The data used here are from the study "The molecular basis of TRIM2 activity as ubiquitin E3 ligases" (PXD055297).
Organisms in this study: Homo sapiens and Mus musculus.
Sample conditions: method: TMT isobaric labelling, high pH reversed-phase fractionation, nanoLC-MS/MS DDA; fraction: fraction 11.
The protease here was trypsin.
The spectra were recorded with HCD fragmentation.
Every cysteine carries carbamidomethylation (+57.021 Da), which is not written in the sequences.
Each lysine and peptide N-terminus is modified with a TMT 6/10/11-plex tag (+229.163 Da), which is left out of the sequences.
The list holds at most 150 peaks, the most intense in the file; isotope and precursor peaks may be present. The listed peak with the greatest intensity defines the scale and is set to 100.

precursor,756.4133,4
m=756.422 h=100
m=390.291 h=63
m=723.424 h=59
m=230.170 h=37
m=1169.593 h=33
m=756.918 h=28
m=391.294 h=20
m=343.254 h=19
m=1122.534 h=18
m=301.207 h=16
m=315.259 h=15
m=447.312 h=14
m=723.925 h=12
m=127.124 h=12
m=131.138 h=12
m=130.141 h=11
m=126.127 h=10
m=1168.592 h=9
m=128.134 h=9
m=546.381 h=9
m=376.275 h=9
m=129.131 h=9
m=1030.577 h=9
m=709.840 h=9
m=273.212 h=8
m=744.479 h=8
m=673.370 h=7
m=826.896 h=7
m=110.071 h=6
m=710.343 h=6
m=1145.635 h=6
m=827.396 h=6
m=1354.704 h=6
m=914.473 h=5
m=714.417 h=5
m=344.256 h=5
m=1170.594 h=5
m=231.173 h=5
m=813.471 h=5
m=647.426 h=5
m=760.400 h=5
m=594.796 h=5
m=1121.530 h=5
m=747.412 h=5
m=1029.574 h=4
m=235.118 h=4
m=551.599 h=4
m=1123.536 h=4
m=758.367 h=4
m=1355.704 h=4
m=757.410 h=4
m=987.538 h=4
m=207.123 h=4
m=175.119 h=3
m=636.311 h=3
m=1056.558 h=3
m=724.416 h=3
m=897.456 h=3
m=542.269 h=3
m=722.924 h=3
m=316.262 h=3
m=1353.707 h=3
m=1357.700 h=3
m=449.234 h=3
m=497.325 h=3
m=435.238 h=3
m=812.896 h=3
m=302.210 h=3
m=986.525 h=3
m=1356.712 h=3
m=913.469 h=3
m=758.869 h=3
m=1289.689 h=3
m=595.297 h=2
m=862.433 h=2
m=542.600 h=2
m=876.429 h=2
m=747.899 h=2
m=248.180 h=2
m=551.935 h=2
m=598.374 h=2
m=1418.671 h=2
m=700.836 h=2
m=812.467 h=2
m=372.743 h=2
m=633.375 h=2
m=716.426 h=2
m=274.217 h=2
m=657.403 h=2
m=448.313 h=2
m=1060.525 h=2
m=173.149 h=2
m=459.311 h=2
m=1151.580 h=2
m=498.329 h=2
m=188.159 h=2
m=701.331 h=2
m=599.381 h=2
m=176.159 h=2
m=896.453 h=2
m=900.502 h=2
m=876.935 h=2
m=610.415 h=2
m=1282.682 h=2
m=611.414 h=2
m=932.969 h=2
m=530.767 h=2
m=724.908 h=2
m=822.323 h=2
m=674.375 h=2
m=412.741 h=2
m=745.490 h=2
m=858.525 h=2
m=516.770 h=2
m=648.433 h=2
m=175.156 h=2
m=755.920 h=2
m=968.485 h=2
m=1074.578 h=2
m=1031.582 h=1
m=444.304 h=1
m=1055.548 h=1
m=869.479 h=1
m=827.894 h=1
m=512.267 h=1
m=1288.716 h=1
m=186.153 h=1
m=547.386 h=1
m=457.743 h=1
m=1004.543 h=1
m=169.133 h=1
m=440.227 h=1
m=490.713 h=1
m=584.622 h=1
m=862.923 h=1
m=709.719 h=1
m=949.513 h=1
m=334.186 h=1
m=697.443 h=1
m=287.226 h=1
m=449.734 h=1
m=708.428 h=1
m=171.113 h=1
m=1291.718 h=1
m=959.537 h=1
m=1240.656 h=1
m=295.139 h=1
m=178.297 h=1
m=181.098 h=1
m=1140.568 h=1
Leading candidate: ASGLDSHYQTEPHVLAGTANPTVAK (0.90)
Modified residues: only the fixed ones | Calculated monoisotopic mass: 3021.5925 Da | Precursor error: +10.4 ppm | Cleavages seen: 18 of 24 | Specificity: one end was not made by the enzyme | Stretches of unproven order: S2-D5, T10-E11, G17-A19
Peak annotations: 110.07 (Imm-H), 126.13 (reporter ion), 127.12 (reporter ion), 128.13 (reporter ion), 129.13 (reporter ion), 130.14 (reporter ion), 131.14 (reporter ion), 230.17 (cleaved tag), 231.17 (cleaved tag isotope), 273.21 (a1), 274.22 (a1 isotope), 301.21 (b1), 302.21 (b1 isotope), 334.19 (internal PHV), 372.74 (y5²⁺), 376.28 (y1), 440.23 (b7-H2O²⁺), 447.31 (y2), 448.31 (y2 isotope), 449.23 (b7²⁺), 449.73 (b7²⁺ isotope), 530.77 (b8²⁺), 546.38 (y3), 547.39 (y3 isotope), 551.60 (b13³⁺), 551.94 (b13³⁺ isotope), 584.62 (b14³⁺), 594.80 (b9²⁺), 595.30 (b9²⁺ isotope), 636.31 (b10-H2O²⁺), 647.43 (y4), 648.43 (y4 isotope), 673.37 (b5), 674.38 (b5 isotope), 700.84 (b11-H2O²⁺), 709.84 (b11²⁺), 710.34 (b11²⁺ isotope), 744.48 (y5), 758.37 (b12²⁺), 758.87 (b12²⁺ isotope), 760.40 (b6), 826.90 (b13²⁺), 827.40 (b13²⁺ isotope), 827.89 (b13²⁺ 2nd isotope), 858.53 (y6), 876.43 (b14²⁺), 876.94 (b14²⁺ isotope), 897.46 (b7), 932.97 (b15²⁺), 968.49 (b16²⁺), 1060.53 (b8), 1418.67 (b11)